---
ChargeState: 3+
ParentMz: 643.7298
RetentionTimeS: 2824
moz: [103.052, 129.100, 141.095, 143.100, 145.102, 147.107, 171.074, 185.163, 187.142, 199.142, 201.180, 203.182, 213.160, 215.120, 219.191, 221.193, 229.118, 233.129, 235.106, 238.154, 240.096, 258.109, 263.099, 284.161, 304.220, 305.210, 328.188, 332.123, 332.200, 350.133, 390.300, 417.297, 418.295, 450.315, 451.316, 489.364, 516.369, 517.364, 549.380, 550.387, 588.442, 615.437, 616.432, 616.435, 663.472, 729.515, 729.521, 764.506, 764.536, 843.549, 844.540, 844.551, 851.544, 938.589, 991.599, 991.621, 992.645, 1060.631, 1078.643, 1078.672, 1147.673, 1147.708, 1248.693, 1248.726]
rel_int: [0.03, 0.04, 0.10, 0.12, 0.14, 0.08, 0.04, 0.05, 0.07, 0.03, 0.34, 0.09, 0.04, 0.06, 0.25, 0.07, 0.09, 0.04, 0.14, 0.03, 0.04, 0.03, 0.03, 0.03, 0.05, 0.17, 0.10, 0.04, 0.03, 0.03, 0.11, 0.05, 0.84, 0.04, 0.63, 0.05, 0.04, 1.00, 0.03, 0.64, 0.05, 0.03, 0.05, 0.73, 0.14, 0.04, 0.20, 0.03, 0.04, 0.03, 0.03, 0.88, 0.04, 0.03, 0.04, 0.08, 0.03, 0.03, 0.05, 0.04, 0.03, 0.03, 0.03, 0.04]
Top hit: [+304.2054]-IVVLDFSSTLVK[+304.2054] - almost certain
PTMs: an iTRAQ 8-plex tag on the N-terminus and an iTRAQ 8-plex tag on K12
Formula: C76[13C]14H153N19[15N]2O24
Protein match: Stress-response A/B barrel domain-containing protein (Ahy_A08g039458, A0A444Y7G3)
Assignments: 517.364 [b2], 418.295 [b1], 550.387 [y2], 451.316 [y1], 305.210 [cleaved tag], 235.106 [FS internal], 663.472 [y3], 390.300 [a1], 328.188 [VLD internal], 229.118 [LD internal], 991.621 [b6], 185.163 [VL-28 internal], 588.442 [a3], 616.432 [b3], 489.364 [a2], 1078.643 [b7], 851.544 [y5], 332.123 [DFS-18 internal], 213.160 [VL internal], 1248.726 [b9-18], 729.515 [b4], 844.540 [b5], 764.506 [y4], 350.133 [DFS internal], 1060.631 [b7-18], 938.589 [y6], 199.142 [VV internal], 1147.673 [b8-18]

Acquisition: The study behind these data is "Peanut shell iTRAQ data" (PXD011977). Species sampled: Arachis hypogaea. Experimental condition: run type: fraction series; material: shell; extract: high-pH reversed-phase peptide fraction; itraq channels: mixed treatment conditions. For digestion, trypsin was used. The spectra were recorded on TripleTOF 5600.